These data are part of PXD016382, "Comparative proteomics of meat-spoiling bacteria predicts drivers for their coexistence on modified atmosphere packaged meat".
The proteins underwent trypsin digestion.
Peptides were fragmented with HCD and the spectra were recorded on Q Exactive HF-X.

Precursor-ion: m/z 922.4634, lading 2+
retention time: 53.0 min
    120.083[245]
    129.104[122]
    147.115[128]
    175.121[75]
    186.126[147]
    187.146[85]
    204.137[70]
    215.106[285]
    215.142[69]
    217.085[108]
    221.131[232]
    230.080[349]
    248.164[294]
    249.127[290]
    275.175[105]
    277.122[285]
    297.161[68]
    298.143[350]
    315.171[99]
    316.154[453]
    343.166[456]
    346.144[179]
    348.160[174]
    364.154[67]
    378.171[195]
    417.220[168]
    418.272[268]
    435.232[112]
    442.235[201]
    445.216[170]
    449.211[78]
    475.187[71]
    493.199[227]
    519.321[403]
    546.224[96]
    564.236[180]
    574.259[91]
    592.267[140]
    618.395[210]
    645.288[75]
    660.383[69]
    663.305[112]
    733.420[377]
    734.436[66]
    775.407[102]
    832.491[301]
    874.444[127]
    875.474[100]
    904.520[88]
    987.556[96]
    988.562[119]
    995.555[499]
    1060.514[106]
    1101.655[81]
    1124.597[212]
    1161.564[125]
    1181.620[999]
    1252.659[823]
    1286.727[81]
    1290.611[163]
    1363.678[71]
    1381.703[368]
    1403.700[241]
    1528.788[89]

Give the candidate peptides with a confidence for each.
1. VDTFEAGEYVDVTGITK	99%

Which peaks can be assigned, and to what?
y1 (147.115), y2 (248.164), y4 (418.272), y5 (519.321), y6 (618.395), y7 (733.420), y8 (832.491), y9 (995.555), y10 (1124.597), y11 (1181.620), y12 (1252.659), y13 (1381.703), b2 (215.106), b3 (316.154), b5 (592.267), b6 (663.305), y1-H2O (129.104), b3-H2O (298.143), b4-H2O (445.216), b5-H2O (574.259), internal-IT-CO (187.146), internal-IT (215.142), internal-DT (217.085), internal-TF-CO (221.131), internal-TF (249.127), internal-FE (277.122), internal-DTF-H2O (346.144), internal-FEA (348.160), internal-DTF (364.154), internal-TFE (378.171), internal-TFEA (449.211), internal-DTFE (493.199), immonium F (120.083)